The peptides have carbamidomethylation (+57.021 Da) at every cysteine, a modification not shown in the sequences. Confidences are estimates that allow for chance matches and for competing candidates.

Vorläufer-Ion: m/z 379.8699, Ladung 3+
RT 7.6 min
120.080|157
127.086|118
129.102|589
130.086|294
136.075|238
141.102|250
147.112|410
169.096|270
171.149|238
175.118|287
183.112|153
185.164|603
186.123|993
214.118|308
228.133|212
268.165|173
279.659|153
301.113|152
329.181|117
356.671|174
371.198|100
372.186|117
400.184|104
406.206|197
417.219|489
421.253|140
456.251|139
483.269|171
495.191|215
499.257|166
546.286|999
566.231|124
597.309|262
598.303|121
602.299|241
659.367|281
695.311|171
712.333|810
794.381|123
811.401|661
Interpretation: INVVN[Deamidated]NHQAK
Conf.: medium, 70%
Runners-up: INVVNN[Deamidated]HQAK (very low, 25%)
Species: Homo sapiens
Identified fragments (best match):
120.080|157 unknown
127.086|118 unknown
129.102|589 y1-H2O
130.086|294 y1-NH3
136.075|238 unknown
141.102|250 unknown
147.112|410 y1
169.096|270 unknown
171.149|238 unknown
175.118|287 unknown
183.112|153 unknown
185.164|603 unknown
186.123|993 unknown
214.118|308 unknown
228.133|212 b2
268.165|173 unknown
279.659|153 unknown
301.113|152 unknown
329.181|117 y3-NH3
356.671|174 y6 2+
371.198|100 unknown
372.186|117 unknown
400.184|104 unknown
406.206|197 y7 2+
417.219|489 unknown
421.253|140 unknown
456.251|139 unknown
483.269|171 y4
495.191|215 internal-N[Deamidated]NHQ
499.257|166 unknown
546.286|999 unknown
566.231|124 unknown
597.309|262 y5
598.303|121 unknown
602.299|241 unknown
659.367|281 unknown
695.311|171 y6-NH3
712.333|810 y6
794.381|123 y7-NH3
811.401|661 y7

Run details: The sample under study is from Homo sapiens. Sample details: run type: fraction series; strain: HEK293; material: cells; dose: 1 mg peptide; fraction: 05. Proteolysis was carried out with trypsin. Fragmentation by HCD.